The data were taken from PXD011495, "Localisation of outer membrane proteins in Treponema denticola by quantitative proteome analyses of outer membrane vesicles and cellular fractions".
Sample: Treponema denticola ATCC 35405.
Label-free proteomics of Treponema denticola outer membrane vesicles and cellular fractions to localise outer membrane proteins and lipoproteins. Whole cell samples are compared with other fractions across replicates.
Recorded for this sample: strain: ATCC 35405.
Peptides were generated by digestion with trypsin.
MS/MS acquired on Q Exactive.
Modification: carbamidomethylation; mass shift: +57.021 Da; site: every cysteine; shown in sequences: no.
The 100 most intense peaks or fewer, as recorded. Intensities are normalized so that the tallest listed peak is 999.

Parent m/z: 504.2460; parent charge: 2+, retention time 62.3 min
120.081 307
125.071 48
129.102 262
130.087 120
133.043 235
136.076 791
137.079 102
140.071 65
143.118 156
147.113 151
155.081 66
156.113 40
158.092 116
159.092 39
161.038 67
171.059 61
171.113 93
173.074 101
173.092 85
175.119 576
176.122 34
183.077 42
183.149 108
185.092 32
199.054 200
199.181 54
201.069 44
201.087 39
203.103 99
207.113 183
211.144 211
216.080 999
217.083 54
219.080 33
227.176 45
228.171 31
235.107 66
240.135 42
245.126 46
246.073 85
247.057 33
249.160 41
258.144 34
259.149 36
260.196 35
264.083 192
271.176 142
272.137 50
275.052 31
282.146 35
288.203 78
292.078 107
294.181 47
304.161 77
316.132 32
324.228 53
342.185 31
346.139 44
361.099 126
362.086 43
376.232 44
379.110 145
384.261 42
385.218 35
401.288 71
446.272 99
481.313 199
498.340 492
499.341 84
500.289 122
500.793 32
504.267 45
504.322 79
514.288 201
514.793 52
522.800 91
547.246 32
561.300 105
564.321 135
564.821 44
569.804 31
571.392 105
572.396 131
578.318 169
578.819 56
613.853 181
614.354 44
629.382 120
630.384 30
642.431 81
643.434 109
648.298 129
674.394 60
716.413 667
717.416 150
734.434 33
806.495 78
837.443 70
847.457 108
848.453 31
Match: CMSMPLLR 99%
Chemical formula: C41H74N12O11S3; Monoisotopic mass: 1006.4762 Da; Precursor error: +1.2 ppm; Explained intensity: 33%; Bonds covered: 7 of 7; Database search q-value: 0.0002; Source protein: Arginine deiminase (arcA, Q73QJ2); Protein positions: 399-406; Measured neutral mass: 1006.477 Da
Peak assignments:
a1 133.043
y1-NH3 158.092
y1 175.119
y1 isotope 176.122
a2 264.083
y2-NH3 271.176
y2 288.203
b2 292.078
SMP internal 316.132
PLL internal 324.228
MPL internal 342.185
b3-H2O 361.099
b3 379.110
y3-NH3 384.261
y3 401.288
y4-NH3 481.313
y4 498.340
y4 isotope 499.341
y5 629.382
y5 isotope 630.384
y6 716.413
y6 isotope 717.416
y7 847.457